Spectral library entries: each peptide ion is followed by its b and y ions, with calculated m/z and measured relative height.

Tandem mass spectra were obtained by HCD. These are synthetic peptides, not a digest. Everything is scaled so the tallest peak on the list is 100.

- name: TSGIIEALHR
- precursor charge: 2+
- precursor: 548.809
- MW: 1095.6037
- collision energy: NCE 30
|| m/z || abundance || Annotation ||
|| 175.119 || 13 || y1 ||
|| 189.087 || 15 || b2 ||
|| 246.108 || 27 || b3 ||
|| 312.178 || 10 || y2 ||
|| 359.193 || 18 || b4 ||
|| 369.716 || 9 || y6(2+) ||
|| 425.262 || 9 || y3 ||
|| 426.259 || 5 || y7(2+) ||
|| 454.769 || 17 || y8(2+) ||
|| 472.277 || 3 || b5 ||
|| 496.299 || 25 || y4 ||
|| 498.285 || 16 || y9(2+) ||
|| 625.342 || 58 || y5 ||
|| 738.426 || 100 || y6 ||
|| 851.510 || 8 || y7 ||
|| 908.531 || 37 || y8 ||
|| 995.563 || 5 || y9 ||

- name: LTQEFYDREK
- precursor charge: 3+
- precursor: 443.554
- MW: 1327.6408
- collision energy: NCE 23
|| m/z || abundance || Annotation ||
|| 147.113 || 4 || y1 ||
|| 215.139 || 16 || b2 ||
|| 216.632 || 2 || y3(2+) ||
|| 355.677 || 1 || y5(2+) ||
|| 429.211 || 6 || y6(2+) ||
|| 432.257 || 2 || y3 ||
|| 472.240 || 1 || b4 ||
|| 493.733 || 11 || y7(2+) ||
|| 547.283 || 6 || y4 ||
|| 557.762 || 66 || y8(2+) ||
|| 608.286 || 100 || y9(2+) ||
|| 710.347 || 3 || y5 ||
|| 857.415 || 2 || y6 ||
|| 986.458 || 3 || y7 ||

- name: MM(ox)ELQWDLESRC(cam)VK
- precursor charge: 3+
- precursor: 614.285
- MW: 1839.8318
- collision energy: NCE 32
|| m/z || abundance || Annotation ||
|| 147.113 || 37 || y1 ||
|| 246.181 || 7 || y2 ||
|| 279.083 || 45 || b2 ||
|| 325.176 || 16 || y5(2+) ||
|| 389.697 || 6 || y6(2+) ||
|| 406.212 || 7 || y3 ||
|| 408.126 || 31 || b3 ||
|| 446.239 || 41 || y7(2+) ||
|| 503.753 || 15 || y8(2+) ||
|| 521.210 || 7 || b4 ||
|| 562.313 || 5 || y4 ||
|| 596.793 || 53 || y9(2+) ||
|| 649.345 || 37 || y5 ||
|| 660.822 || 52 || y10(2+) ||
|| 717.364 || 56 || y11(2+) ||
|| 778.388 || 35 || y6 ||
|| 781.885 || 100 || y12(2+) ||
|| 855.403 || 42 || y13(2+) ||
|| 891.472 || 37 || y7 ||
|| 1006.499 || 42 || y8 ||
|| 1192.578 || 43 || y9 ||
|| 1320.636 || 12 || y10 ||

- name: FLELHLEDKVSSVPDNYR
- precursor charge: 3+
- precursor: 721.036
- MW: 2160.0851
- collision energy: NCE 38
|| m/z || abundance || Annotation ||
|| 175.119 || 33 || y1 ||
|| 261.160 || 29 || b2 ||
|| 332.656 || 8 || y5(2+) ||
|| 338.182 || 3 || y2 ||
|| 390.202 || 16 || b3 ||
|| 452.225 || 47 || y3 ||
|| 503.286 || 3 || b4 ||
|| 567.252 || 12 || y4 ||
|| 640.345 || 13 || b5 ||
|| 664.305 || 100 || y5 ||
|| 753.429 || 9 || b6 ||
|| 763.373 || 5 || y6 ||
|| 829.910 || 4 || y14(2+) ||
|| 850.405 || 19 || y7 ||
|| 882.472 || 9 || b7 ||
|| 937.437 || 55 || y8 ||
|| 997.499 || 11 || b8 ||
|| 1036.506 || 17 || y9 ||

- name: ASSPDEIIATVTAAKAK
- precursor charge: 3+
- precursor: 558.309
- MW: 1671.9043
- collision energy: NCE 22
|| m/z || abundance || Annotation ||
|| 147.113 || 5 || y1 ||
|| 159.076 || 19 || b2 ||
|| 218.150 || 1 || y2 ||
|| 246.108 || 3 || b3 ||
|| 295.187 || 3 || y6(2+) ||
|| 344.721 || 1 || y7(2+) ||
|| 346.245 || 1 || y3 ||
|| 395.245 || 2 || y8(2+) ||
|| 417.282 || 3 || y4 ||
|| 430.764 || 4 || y9(2+) ||
|| 487.306 || 6 || y10(2+) ||
|| 488.319 || 4 || y5 ||
|| 589.367 || 12 || y6 ||
|| 608.369 || 7 || y12(2+) ||
|| 665.882 || 11 || y13(2+) ||
|| 688.435 || 3 || y7 ||
|| 714.409 || 100 || y14(2+) ||
|| 757.925 || 89 || y15(2+) ||
|| 789.483 || 4 || y8 ||
|| 801.441 || 21 || y16(2+) ||
|| 860.520 || 5 || y9 ||
|| 973.604 || 3 || y10 ||

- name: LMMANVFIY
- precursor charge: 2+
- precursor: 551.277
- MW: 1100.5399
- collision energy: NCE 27
|| m/z || abundance || Annotation ||
|| 182.081 || 100 || y1 ||
|| 295.165 || 21 || y2 ||
|| 660.321 || 26 || b6 ||
|| 807.389 || 19 || b7 ||
|| 920.473 || 8 || b8 ||

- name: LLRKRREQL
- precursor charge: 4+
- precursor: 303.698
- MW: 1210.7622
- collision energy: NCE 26
|| m/z || abundance || Annotation ||
|| 132.102 || 2 || y1 ||
|| 318.210 || 13 || b7(3+) ||
|| 329.205 || 59 || y7(3+) ||
|| 360.896 || 32 || b8(3+) ||
|| 366.900 || 100 || y8(3+) ||
|| 412.290 || 4 || b6(2+) ||
|| 476.812 || 3 || b7(2+) ||

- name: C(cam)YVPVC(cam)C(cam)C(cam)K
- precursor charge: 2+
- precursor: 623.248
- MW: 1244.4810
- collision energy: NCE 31
|| m/z || abundance || Annotation ||
|| 147.113 || 1 || y1 ||
|| 307.143 || 3 || y2 ||
|| 324.101 || 53 || b2 ||
|| 412.167 || 10 || y6(2+) ||
|| 423.170 || 20 || b3 ||
|| 461.701 || 2 || y7(2+) ||
|| 467.174 || 6 || y3 ||
|| 520.222 || 1 || b4 ||
|| 627.205 || 15 || y4 ||
|| 726.273 || 4 || y5 ||
|| 823.326 || 100 || y6 ||
|| 922.394 || 19 || y7 ||
|| 1085.458 || 1 || y8 ||

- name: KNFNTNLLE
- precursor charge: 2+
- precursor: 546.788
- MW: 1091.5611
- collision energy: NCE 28
|| m/z || abundance || Annotation ||
|| 148.060 || 66 || y1 ||
|| 261.145 || 36 || y2 ||
|| 360.177 || 9 || b6(2+) ||
|| 374.229 || 1 || y3 ||
|| 390.214 || 2 || b3 ||
|| 416.719 || 13 || b7(2+) ||
|| 504.257 || 2 || b4 ||
|| 605.304 || 3 || b5 ||
|| 719.347 || 43 || b6 ||
|| 832.431 || 100 || b7 ||
|| 850.430 || 1 || y7 ||
|| 945.515 || 27 || b8 ||

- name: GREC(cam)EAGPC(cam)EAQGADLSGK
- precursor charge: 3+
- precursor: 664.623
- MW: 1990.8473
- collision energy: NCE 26
|| m/z || abundance || Annotation ||
|| 147.113 || 1 || y1 ||
|| 204.134 || 8 || y2 ||
|| 214.130 || 2 || b2 ||
|| 291.166 || 17 || y3 ||
|| 343.172 || 1 || b3 ||
|| 352.145 || 2 || b6(2+) ||
|| 380.656 || 5 || b7(2+) ||
|| 388.201 || 10 || y8(2+) ||
|| 404.250 || 10 || y4 ||
|| 423.719 || 5 || y9(2+) ||
|| 429.182 || 13 || b8(2+) ||
|| 488.241 || 1 || y10(2+) ||
|| 503.203 || 5 || b4 ||
|| 509.197 || 28 || b9(2+) ||
|| 519.277 || 11 || y5 ||
|| 568.256 || 1 || y11(2+) ||
|| 573.719 || 46 || b10(2+) ||
|| 590.314 || 13 || y6 ||
|| 609.237 || 42 || b11(2+) ||
|| 616.782 || 51 || y12(2+) ||
|| 632.246 || 18 || b5 ||
|| 645.293 || 25 || y13(2+) ||
|| 647.336 || 100 || y7 ||
|| 673.267 || 21 || b12(2+) ||
|| 680.812 || 6 || y14(2+) ||
|| 701.777 || 9 || b13(2+) ||
|| 703.283 || 43 || b6 ||
|| 737.296 || 2 || b14(2+) ||
|| 760.304 || 74 || b7 ||
|| 775.394 || 46 || y8 ||
|| 794.809 || 4 || b15(2+) ||
|| 846.432 || 49 || y9 ||
|| 851.351 || 2 || b16(2+) ||
|| 857.357 || 2 || b8 ||
|| 894.867 || 2 || b17(2+) ||
|| 975.474 || 24 || y10 ||
|| 1017.388 || 11 || b9 ||
|| 1135.505 || 8 || y11 ||
|| 1146.430 || 12 || b10 ||
|| 1217.467 || 10 || b11 ||
|| 1232.558 || 3 || y12 ||
|| 1289.579 || 2 || y13 ||

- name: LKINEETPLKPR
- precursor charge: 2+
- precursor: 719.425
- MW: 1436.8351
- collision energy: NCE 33
|| m/z || abundance || Annotation ||
|| 175.119 || 54 || y1 ||
|| 242.186 || 60 || b2 ||
|| 272.172 || 46 || y2 ||
|| 355.270 || 25 || b3 ||
|| 542.293 || 14 || y9(2+) ||
|| 598.835 || 23 || y10(2+) ||
|| 610.404 || 64 || y5 ||
|| 662.883 || 33 || y11(2+) ||
|| 711.451 || 38 || y6 ||
|| 840.494 || 43 || y7 ||
|| 969.536 || 41 || y8 ||
|| 1083.579 || 100 || y9 ||
|| 1196.663 || 93 || y10 ||